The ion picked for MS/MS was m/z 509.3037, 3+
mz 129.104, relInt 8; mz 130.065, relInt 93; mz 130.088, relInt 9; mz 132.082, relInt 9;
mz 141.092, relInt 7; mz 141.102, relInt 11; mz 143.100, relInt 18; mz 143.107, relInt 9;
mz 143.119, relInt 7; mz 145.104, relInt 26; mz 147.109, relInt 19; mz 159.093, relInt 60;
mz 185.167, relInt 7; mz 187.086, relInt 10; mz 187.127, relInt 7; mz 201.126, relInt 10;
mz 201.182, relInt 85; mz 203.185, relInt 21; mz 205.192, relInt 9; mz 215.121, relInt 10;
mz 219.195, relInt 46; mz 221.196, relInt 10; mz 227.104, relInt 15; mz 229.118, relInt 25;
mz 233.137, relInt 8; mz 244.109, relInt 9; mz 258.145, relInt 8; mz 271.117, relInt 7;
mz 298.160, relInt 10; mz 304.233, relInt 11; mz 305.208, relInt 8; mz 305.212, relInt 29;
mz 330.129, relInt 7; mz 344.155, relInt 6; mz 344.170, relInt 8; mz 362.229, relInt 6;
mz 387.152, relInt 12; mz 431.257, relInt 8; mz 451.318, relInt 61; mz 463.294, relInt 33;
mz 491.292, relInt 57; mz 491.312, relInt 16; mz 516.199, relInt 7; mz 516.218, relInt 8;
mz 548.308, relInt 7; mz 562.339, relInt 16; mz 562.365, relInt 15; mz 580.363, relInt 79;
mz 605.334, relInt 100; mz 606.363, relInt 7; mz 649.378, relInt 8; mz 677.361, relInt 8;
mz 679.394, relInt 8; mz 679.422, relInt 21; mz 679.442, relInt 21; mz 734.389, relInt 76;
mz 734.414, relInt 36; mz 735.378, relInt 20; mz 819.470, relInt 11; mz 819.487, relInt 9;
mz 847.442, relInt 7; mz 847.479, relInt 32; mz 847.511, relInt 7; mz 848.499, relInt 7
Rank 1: (itraq8)-WWGLVEK(itraq8) (75%); or (itraq8)-WWGIVEK(itraq8) (20%)
The sequence fits with Ile and with Leu.
Neutral mass: 1524.889 Da
Assigned peaks for the first candidate:
mz 129.104, relInt 8, ann ?; mz 130.065, relInt 93, ann ?; mz 130.088, relInt 9, ann ?; mz 132.082, relInt 9, ann ?;
mz 141.092, relInt 7, ann ?; mz 141.102, relInt 11, ann ?; mz 143.100, relInt 18, ann ?; mz 143.107, relInt 9, ann ?;
mz 143.119, relInt 7, ann ?; mz 145.104, relInt 26, ann ?; mz 147.109, relInt 19, ann ?; mz 159.093, relInt 60, ann imm W;
mz 185.167, relInt 7, ann ?; mz 187.086, relInt 10, ann ?; mz 187.127, relInt 7, ann ?; mz 201.126, relInt 10, ann ?;
mz 201.182, relInt 85, ann ?; mz 203.185, relInt 21, ann ?; mz 205.192, relInt 9, ann ?; mz 215.121, relInt 10, ann ?;
mz 219.195, relInt 46, ann ?; mz 221.196, relInt 10, ann ?; mz 227.104, relInt 15, ann ?; mz 229.118, relInt 25, ann ?;
mz 233.137, relInt 8, ann ?; mz 244.109, relInt 9, ann ?; mz 258.145, relInt 8, ann ?; mz 271.117, relInt 7, ann ?;
mz 298.160, relInt 10, ann ?; mz 304.233, relInt 11, ann ?; mz 305.208, relInt 8, ann ?; mz 305.212, relInt 29, ann cleaved tag;
mz 330.129, relInt 7, ann ?; mz 344.155, relInt 6, ann ?; mz 344.170, relInt 8, ann ?; mz 362.229, relInt 6, ann ?;
mz 387.152, relInt 12, ann ?; mz 431.257, relInt 8, ann ?; mz 451.318, relInt 61, ann y1; mz 463.294, relInt 33, ann a1;
mz 491.292, relInt 57, ann b1; mz 491.312, relInt 16, ann ?; mz 516.199, relInt 7, ann ?; mz 516.218, relInt 8, ann ?;
mz 548.308, relInt 7, ann ?; mz 562.339, relInt 16, ann ?; mz 562.365, relInt 15, ann ?; mz 580.363, relInt 79, ann y2;
mz 605.334, relInt 100, ann ?; mz 606.363, relInt 7, ann ?; mz 649.378, relInt 8, ann a2; mz 677.361, relInt 8, ann b2;
mz 679.394, relInt 8, ann ?; mz 679.422, relInt 21, ann y3; mz 679.442, relInt 21, ann ?; mz 734.389, relInt 76, ann b3;
mz 734.414, relInt 36, ann ?; mz 735.378, relInt 20, ann ?; mz 819.470, relInt 11, ann ?; mz 819.487, relInt 9, ann ?;
mz 847.442, relInt 7, ann ?; mz 847.479, relInt 32, ann b4; mz 847.511, relInt 7, ann ?; mz 848.499, relInt 7, ann ?

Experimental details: Organism of origin: Arachis hypogaea. Sample conditions: run type: fraction series; material: shell; extract: high-pH reversed-phase peptide fraction; itraq channels: mixed treatment conditions. Proteins were proteolysed with trypsin. Acquired on TripleTOF 5600.